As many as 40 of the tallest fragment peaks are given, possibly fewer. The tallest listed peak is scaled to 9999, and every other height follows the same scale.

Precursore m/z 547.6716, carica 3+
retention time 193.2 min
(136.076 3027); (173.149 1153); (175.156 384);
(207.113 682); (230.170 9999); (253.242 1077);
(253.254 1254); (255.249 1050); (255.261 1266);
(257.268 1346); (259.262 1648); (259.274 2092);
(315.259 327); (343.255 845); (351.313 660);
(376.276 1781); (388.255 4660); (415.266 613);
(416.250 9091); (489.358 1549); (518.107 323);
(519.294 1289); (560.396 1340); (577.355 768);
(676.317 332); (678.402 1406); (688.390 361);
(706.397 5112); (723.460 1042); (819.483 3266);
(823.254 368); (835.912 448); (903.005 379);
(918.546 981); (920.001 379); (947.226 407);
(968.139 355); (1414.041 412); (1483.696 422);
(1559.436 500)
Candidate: [TMT6plex]-LFSELVYALK[TMT6plex]
Confidence: near certain
PTMs: a TMT 6/10/11-plex tag on the N-terminus and a TMT 6/10/11-plex tag on K10
Calculated monoisotopic mass: 1639.9955 Da
Precursor mass error: -1.5 ppm
Explained intensity: 49%
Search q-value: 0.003
Source protein: Vitellogenin domain-containing protein (MGAL_10B068583, A0A8B6DJL7)
Residues: 209-218
Fragment matches: 230.170 (whole tag); 706.397 (b4+); 819.483 (b5+); 136.076 (imm(Y)); 376.276 (y1+); 489.358 (y2+); 678.402 (a4+); 560.396 (y3+); 723.460 (y4+); 918.546 (b6+); 343.255 (b1+); 577.355 (b3+); 688.390 (b4-H2O+); 315.259 (a1+)

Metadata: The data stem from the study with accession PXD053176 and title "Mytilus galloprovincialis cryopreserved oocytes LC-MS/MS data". Material from Mytilus galloprovincialis was analysed. Sample conditions: material: oocytes; multiplexed conditions: seawater control, DMSO 1.5 M, ethylene glycol 1.5 M, each cryoprotectant with flash freezing or monitored slow freezing; fraction: 8. The protease used was trypsin. Instrument used: LTQ Orbitrap Elite.